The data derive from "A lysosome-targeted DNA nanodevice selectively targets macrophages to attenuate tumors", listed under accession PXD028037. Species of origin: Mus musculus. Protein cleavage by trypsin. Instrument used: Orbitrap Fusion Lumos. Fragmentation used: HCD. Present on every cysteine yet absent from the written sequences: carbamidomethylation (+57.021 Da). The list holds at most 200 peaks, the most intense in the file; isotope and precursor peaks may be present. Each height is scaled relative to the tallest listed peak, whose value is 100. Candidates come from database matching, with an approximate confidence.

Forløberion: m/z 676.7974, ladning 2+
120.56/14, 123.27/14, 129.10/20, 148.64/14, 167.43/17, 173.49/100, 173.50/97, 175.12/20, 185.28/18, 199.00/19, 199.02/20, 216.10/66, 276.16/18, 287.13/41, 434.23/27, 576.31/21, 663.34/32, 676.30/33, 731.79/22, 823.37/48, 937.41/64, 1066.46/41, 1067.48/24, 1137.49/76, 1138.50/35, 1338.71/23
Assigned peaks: y_1 +R at 175.12, y_4 +SAT at 434.23, y_6 +AA at 576.31, y_7 +S at 663.34, y_8 +C at 823.37, y_9 +N at 937.41, y_10 +E at 1066.46, y_11 +A at 1137.49, b_2 +SQ at 216.10, b_3 +A at 287.13, y_11 isotope at 1138.50
Call: SQAENCSAASATR
Estimated confidence: near certain
Formula: C50H85N19O23S
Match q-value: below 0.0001
Protein match: Interferon-inducible protein AIM2 (Aim2, Q91VJ1)
Protein positions: 108-120
Species: Mus musculus
Observed mass: 1351.580 Da